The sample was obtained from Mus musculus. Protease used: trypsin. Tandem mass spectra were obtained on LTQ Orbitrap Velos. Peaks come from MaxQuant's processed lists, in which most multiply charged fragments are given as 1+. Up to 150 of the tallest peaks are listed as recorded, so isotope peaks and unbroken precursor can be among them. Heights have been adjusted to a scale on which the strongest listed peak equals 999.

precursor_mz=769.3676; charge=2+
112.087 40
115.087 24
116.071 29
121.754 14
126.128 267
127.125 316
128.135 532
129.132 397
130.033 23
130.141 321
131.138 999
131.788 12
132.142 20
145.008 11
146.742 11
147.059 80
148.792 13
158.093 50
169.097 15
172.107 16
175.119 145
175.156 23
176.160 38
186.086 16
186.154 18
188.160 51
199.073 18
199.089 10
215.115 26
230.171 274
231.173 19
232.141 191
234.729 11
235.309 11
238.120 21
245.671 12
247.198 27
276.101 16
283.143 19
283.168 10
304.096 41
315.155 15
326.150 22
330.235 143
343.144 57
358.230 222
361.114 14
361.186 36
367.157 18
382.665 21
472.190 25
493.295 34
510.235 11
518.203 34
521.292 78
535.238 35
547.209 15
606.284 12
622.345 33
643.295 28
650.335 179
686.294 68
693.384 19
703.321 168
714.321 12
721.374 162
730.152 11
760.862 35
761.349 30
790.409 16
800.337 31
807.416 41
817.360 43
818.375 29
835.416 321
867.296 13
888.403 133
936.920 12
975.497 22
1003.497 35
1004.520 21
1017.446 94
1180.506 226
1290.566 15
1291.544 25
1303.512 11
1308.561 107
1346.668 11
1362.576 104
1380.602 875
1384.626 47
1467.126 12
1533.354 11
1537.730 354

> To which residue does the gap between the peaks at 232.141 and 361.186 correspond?
Gap: 129.045 | Match: glutamate (E) | Residue mass: 129.043

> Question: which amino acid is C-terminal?
It is arginine (R).

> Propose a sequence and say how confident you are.
(tmt)-QYEANPAC(pam)EGR (99%)

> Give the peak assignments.
imm R-17 (112.087), reporter ion (126.128), reporter ion (127.125), reporter ion (128.135), reporter ion (129.132), reporter ion (130.141), reporter ion (131.138), reporter ion iso1 (132.142), y1-17 (158.093), int. PA (169.097), y1 (175.119), int. AN (186.086), y2-17 (215.115), cleaved tag (230.171), cleaved tag iso1 (231.173), y2 (232.141), int. C(pam)E-28 (276.101), int. ANP (283.143), int. C(pam)E (304.096), a1 (330.235), int. PAC(pam) (343.144), b1 (358.230), y3 (361.186), int. PAC(pam)E (472.190), a2 (493.295), y4-17 (518.203), b2 (521.292), a3 (622.345), b3 (650.335), y6-17 (686.294), y6 (703.321), b4 (721.374), prec-17^2+ (760.862), y7-17 (800.337), a5 (807.416), y7 (817.360), b5 (835.416), y8 (888.403), b7 (1003.497), y9 (1017.446), y10 (1180.506), prec (1537.730)